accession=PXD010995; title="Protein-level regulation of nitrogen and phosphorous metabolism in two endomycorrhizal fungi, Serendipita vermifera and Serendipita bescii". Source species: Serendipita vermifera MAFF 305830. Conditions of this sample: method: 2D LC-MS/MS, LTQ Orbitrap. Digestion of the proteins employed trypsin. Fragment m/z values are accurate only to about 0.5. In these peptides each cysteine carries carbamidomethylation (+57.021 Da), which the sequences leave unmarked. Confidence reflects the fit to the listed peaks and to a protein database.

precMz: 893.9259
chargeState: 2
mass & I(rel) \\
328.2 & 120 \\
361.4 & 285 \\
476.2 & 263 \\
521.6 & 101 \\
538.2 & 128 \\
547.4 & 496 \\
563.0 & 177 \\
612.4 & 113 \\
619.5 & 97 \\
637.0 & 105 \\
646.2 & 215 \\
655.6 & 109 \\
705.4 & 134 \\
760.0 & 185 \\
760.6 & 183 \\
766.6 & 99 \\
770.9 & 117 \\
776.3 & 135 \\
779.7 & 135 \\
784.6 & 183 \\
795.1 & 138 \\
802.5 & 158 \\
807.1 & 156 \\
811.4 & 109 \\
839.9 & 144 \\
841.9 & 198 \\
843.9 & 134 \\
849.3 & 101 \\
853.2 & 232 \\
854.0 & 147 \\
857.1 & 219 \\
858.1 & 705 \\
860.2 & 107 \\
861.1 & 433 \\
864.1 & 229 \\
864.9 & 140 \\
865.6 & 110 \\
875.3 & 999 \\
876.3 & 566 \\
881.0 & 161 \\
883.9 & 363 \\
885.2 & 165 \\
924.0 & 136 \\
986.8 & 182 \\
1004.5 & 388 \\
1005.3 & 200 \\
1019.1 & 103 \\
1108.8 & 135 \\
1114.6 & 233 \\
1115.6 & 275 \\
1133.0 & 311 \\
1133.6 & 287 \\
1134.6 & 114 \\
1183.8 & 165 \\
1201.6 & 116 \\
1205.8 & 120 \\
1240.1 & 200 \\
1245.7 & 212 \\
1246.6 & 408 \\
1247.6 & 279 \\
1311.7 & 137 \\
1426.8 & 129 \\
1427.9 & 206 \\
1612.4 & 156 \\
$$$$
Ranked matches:
  LVDN[Deamidated]VLQEDNVADGER: 0.75
  LVDNVLQ[Deamidated]EDNVADGER: 0.15
Localization is not certain.
Protein match: Ricin B lectin domain-containing protein (M408DRAFT_328562, A0A0C2XL12)
Residues: 67-82
Species: Serendipita vermifera
Explained peaks for the first candidate:
- y3, 361.4
- y4, 476.2
- y5, 547.4
- y6, 646.2
- y8, 875.3
- y9, 1004.5
- y11, 1245.7
- b3, 328.2
- b6, 655.6
- b12, 1311.7
- b13, 1426.8
- y10-NH3, 1115.6
- b7-NH3, 766.6
- parent-H2O^2+, 885.2
- y8 isotope, 876.3
- y9 isotope, 1005.3